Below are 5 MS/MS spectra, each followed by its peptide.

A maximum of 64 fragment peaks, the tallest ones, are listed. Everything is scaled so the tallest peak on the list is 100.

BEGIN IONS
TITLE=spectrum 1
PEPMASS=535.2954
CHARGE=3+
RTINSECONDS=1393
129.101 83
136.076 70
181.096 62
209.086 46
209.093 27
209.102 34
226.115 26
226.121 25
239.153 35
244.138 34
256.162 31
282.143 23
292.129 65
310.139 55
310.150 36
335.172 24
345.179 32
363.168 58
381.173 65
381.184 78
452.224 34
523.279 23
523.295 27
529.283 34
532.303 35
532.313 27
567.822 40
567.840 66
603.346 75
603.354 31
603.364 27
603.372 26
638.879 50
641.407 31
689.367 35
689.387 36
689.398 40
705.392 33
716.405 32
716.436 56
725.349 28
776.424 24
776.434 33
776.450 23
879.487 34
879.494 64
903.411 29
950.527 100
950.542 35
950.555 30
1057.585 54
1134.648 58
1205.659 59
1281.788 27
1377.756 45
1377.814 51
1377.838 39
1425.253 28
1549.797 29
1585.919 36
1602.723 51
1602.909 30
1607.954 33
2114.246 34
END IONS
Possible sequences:
* EPTAAAIAYGLDKKVG [almost certain]
Modifications: none
Formula: C72H118N18O23
Theoretical neutral mass: 1602.8617 Da
Precursor error: +1.6 ppm
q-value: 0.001
Stretches of unproven order: E1-P2, G10-G16
Ion assignments:
ion	m/z
immonium Y	136.076
b2-H2O	209.093
internal-AYG	292.129
b3-H2O	310.139
b4-H2O	381.173
prec-H2O^3+	529.283
y10^2+	532.313
y11^2+	567.822
y12^2+	603.346
y13^2+	638.879
y6-H2O	641.407
y14^2+	689.387
y7	716.436
y8	879.494
y9	950.527
y11	1134.648
y14	1377.756

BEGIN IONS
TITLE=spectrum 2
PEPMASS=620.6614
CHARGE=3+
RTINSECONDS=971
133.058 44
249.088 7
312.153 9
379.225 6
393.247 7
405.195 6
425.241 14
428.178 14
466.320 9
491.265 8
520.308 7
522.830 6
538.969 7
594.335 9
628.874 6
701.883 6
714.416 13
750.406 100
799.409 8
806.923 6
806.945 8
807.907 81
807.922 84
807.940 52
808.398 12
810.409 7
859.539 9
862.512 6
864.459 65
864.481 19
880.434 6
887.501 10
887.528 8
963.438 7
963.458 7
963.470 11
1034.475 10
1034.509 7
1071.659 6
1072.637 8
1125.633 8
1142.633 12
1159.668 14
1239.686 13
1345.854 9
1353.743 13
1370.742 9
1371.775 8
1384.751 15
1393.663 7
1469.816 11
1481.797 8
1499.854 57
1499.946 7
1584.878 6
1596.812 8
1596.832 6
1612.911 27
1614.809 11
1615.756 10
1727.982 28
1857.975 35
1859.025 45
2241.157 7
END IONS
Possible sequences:
* DPVLRAPGGRPAPSQDLN [highly likely]
Modifications: none
Formula: C79H130N26O26
Theoretical neutral mass: 1858.9650 Da
Precursor error: -1.4 ppm
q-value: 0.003
Stretches of unproven order: D1-V3, R5-A12, P13-S14
Ion assignments:
ion	m/z
b3	312.153
b4	425.241
internal-PSQD	428.178
b12^2+	594.335
b15^2+	750.406
b16-NH3^2+	799.409
b16^2+	807.922
b17^2+	864.459
b14-H2O	1353.743
b14	1371.775
b15-H2O	1481.797
b16-H2O	1596.832
b16	1614.809

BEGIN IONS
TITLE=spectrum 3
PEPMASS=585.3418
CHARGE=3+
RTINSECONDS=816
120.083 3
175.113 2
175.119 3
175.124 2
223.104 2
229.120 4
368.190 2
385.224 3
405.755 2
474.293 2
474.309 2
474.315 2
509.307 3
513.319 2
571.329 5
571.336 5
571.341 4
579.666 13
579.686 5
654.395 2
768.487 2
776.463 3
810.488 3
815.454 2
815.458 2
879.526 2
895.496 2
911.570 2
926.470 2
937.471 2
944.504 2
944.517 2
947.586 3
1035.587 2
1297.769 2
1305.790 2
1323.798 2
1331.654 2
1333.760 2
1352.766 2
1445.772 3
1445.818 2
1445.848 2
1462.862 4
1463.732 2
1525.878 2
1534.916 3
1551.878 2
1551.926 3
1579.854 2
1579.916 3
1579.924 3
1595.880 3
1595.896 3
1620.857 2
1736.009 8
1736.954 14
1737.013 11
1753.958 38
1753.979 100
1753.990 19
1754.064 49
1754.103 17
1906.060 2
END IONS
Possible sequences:
* VERLRRENQVLSVR [highly likely]
Modifications: none
Formula: C73H132N28O22
Theoretical neutral mass: 1753.0071 Da
Precursor error: -2.0 ppm
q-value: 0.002
Stretches of unproven order: V1-E2, L4-R5, N8-V10, L11-V13
Ion assignments:
ion	m/z
y1	175.119
b2	229.120
b3-NH3	368.190
b3	385.224
b6^2+	405.755
y4	474.309
y12^3+	509.307
prec-NH3^3+	579.666
b5	654.395
y7	815.458
y8	944.517
b8-H2O	1035.587
y11-NH3	1352.766
y12	1525.878
b13	1579.916

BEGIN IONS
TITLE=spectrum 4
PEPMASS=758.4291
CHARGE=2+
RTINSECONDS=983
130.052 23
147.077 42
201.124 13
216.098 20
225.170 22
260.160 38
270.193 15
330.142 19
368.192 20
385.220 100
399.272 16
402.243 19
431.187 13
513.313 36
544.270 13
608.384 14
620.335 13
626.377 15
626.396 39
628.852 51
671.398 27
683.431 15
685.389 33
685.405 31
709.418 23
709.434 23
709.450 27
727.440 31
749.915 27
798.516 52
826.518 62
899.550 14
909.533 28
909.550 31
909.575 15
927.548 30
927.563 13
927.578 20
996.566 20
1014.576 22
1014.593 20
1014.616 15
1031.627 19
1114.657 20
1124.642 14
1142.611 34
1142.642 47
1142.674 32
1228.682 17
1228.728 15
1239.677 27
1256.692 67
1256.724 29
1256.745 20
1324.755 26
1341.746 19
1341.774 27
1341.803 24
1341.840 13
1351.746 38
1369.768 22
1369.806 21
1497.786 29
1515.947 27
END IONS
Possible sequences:
* RLDKLTVTSQNLQ [almost certain]
Modifications: none
Formula: C64H114N20O22
Theoretical neutral mass: 1514.8417 Da
Precursor error: +1.3 ppm
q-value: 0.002
Stretches of unproven order: R1-L2
Ion assignments:
ion	m/z
y1-NH3	130.052
y1	147.077
internal-TV	201.124
internal-SQ	216.098
y2	260.160
b2	270.193
internal-SQN	330.142
b3-NH3	368.192
b3	385.220
internal-TSQN	431.187
b4	513.313
b5-H2O	608.384
b11-NH3^2+	620.335
b5	626.396
b11^2+	628.852
b12^2+	685.389
b6-H2O	709.434
b6	727.440
prec-NH3^2+	749.915
a7	798.516
b7	826.518
b8-H2O	909.550
b8	927.563
b9-H2O	996.566
b9	1014.593
a10	1114.657
b10-H2O	1124.642
b10	1142.642
b11-NH3	1239.677
b11	1256.692
y12-H2O	1341.746
a12	1341.774
b12-H2O	1351.746
b12	1369.768

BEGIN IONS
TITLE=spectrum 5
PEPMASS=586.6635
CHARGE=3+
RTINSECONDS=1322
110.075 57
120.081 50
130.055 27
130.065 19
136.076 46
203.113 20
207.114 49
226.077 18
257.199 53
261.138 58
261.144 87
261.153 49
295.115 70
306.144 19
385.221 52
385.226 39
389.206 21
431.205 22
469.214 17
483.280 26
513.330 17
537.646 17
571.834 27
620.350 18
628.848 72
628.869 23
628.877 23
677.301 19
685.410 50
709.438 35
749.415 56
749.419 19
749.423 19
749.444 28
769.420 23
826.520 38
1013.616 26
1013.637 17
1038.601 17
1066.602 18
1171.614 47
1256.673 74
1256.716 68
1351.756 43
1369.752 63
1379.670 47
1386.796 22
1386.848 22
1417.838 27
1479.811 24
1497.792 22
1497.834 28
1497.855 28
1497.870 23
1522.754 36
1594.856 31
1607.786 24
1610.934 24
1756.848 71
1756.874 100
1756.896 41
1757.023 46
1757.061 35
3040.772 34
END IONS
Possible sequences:
* RLDKLTVTSQNLQLE [almost certain]
Modifications: none
Formula: C75H132N22O26
Theoretical neutral mass: 1756.9683 Da
Precursor error: +0.2 ppm
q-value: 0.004
Stretches of unproven order: R1-D3, K4-V7, T8-Q10
Ion assignments:
ion	m/z
y2	261.144
b3	385.221
y3	389.206
b10^2+	571.834
b11-NH3^2+	620.350
b11^2+	628.848
b12^2+	685.410
b6-H2O	709.438
b13^2+	749.423
b7	826.520
b11	1256.716
b12-H2O	1351.756
b13-H2O	1479.811
b13	1497.834
b14	1610.934

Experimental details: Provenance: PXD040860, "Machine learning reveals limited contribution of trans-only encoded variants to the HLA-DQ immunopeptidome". Derived from Homo sapiens. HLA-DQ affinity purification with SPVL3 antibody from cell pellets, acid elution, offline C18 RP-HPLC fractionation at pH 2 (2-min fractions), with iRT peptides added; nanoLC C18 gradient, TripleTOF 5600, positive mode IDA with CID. No enzymatic digestion preceded the measurement of these peptides. Spectrometer: TripleTOF 5600.